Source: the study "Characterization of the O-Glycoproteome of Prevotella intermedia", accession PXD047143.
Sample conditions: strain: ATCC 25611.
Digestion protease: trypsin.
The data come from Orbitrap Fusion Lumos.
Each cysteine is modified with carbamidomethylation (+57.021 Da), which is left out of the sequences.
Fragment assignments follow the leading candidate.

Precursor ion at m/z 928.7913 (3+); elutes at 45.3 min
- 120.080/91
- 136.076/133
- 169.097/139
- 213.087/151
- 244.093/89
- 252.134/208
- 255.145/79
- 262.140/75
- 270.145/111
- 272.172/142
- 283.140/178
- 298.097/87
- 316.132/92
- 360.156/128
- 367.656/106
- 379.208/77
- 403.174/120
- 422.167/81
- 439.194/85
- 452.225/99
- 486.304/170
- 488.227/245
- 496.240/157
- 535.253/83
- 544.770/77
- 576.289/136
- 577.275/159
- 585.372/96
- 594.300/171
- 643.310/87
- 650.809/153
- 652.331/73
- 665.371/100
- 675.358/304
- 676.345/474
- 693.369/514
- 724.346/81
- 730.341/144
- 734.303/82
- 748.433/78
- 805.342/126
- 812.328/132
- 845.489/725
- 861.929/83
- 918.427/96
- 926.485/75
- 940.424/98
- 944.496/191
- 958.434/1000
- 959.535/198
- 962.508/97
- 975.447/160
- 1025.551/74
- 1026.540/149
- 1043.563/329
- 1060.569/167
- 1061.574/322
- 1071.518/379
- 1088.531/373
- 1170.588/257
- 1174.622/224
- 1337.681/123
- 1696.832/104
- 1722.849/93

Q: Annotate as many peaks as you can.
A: imm(F) 120.080 | imm(Y) 136.076 | PD internal 213.087 | y2-NH3 255.145 | y2 272.172 | b2 298.097 | PDF internal 360.156 | b6^2 367.656 | LGHA internal 379.208 | b7^2 403.174 | y4 486.304 | b9^2 488.227 | b10^2 544.770 | y5 585.372 | b12^2 650.809 | b13^2 724.346 | b6 734.303 | y6 748.433 | b7 805.342 | y7 845.489 | b8 918.427 | y8 959.535 | b9 975.447 | y9 1060.569 | b10 1088.531 | y10 1174.622 | y11 1337.681 | y14 1696.832

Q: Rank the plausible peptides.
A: CHELGHALGLPDFYNTNPYVTLPR
Reliability: very high, 99%